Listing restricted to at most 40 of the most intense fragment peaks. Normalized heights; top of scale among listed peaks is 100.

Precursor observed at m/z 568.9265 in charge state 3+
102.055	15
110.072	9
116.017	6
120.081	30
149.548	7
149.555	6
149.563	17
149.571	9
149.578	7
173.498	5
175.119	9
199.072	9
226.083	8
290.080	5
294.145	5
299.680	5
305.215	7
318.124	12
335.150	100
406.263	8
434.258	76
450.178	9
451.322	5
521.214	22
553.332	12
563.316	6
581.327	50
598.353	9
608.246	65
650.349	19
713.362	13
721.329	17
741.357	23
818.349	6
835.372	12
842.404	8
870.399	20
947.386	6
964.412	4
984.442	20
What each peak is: 175.119 y1 | 335.150 y2 | 450.178 y3 | 521.214 y4 | 608.246 y5 | 721.329 y6 | 835.372 y7 | 964.412 y8 | 434.258 b1 | 581.327 b2 | 741.357 b3 | 870.399 b4 | 984.442 b5 | 318.124 y2-NH3 | 818.349 y7-NH3 | 947.386 y8-NH3 | 563.316 b2-H2O | 406.263 a1 | 553.332 a2 | 713.362 a3 | 842.404 a4 | 290.080 int C[Carbamidomethyl]E | 102.055 immonium E | 120.081 immonium F | 305.215 tag ion
Top candidate: [TMTpro]-EFC[Carbamidomethyl]ENLSADC[Carbamidomethyl]R, probability 99%
Molecular formula: C63[13C]7H110N18[15N]2O25S2
Calculated monoisotopic mass: 1703.7568 Da
Precursor mass error: +0.5 ppm
Cleavages seen: 10 of 10
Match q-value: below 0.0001
Protein: Serine/threonine-protein phosphatase 2A 65 kDa regulatory subunit A alpha isoform (Ppp2r1a, Q76MZ3)
Organism: Mus musculus
Neutral mass: 1703.758 Da
Order not shown by the fragments: none

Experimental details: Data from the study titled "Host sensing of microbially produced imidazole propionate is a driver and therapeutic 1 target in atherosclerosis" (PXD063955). The sample was prepared from Mus musculus. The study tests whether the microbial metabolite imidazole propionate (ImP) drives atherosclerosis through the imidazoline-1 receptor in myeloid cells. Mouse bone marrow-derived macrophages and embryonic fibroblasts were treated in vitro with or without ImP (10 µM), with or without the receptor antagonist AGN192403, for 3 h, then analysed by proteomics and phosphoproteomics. Protease for the digest: trypsin. The measurements used Orbitrap Fusion as the mass spectrometer and HCD for fragmentation.